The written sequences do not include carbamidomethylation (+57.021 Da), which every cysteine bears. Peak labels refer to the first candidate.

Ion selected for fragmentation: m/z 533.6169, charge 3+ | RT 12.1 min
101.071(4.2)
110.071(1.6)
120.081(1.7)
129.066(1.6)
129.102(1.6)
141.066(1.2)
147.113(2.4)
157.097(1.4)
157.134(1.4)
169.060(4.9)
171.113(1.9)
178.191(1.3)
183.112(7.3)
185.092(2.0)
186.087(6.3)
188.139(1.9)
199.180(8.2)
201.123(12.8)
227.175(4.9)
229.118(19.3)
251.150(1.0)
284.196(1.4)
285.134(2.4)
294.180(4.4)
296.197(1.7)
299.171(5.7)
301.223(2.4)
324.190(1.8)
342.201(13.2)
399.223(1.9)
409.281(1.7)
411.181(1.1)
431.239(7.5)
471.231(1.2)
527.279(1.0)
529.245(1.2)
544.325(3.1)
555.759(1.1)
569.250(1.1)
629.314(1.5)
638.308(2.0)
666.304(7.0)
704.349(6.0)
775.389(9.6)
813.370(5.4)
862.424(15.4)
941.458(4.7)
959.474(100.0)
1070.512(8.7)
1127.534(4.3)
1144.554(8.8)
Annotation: 959.474 = y8+, 229.118 = b2+, 862.424 = y7+, 342.201 = b3+, 201.123 = a2+, 775.389 = y6+, 1144.554 = y10+, 1070.512 = y9-NH3+, 199.180 = internal LL-CO, 431.239 = y3+, 666.304 = internal PSACLH, 186.087 = internal GQ, 704.349 = y5+, 299.171 = internal LGQ, 227.175 = internal LL, 941.458 = y8-H2O+, 294.180 = y2+, 1127.534 = y10-NH3+, 101.071 = imm. Q, 544.325 = y4+, 285.134 = internal HF, 147.113 = y1+, 185.092 = internal PS, 399.223 = internal DLLG, 171.113 = internal LG, 324.190 = b3-H2O+, 120.081 = imm. F, 129.102 = y1-H2O+, 110.071 = imm. H, 284.196 = internal LLG, 157.097 = internal PS-CO, 529.245 = internal PSACL, 471.231 = y8-H2O++, 411.181 = internal CLH, 251.150 = internal LH
Sequences that fit:
  LDLLGQPSACLHFK: 0.99
PTMs: only the fixed ones
Formula: C72H115N19O20S
Monoisotopic mass: 1597.8286 Da
Mass error: +0.1 ppm
Explained intensity: 88%
Bonds covered: 11 of 13
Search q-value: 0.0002
Precursor neutral mass: 1597.829 Da
Order not fixed by the main ion series: L1-D2, G5-Q6

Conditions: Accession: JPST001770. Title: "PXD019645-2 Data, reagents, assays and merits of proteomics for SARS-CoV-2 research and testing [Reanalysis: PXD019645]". The digestion used trypsin. The peptides were measured on Orbitrap Fusion Lumos.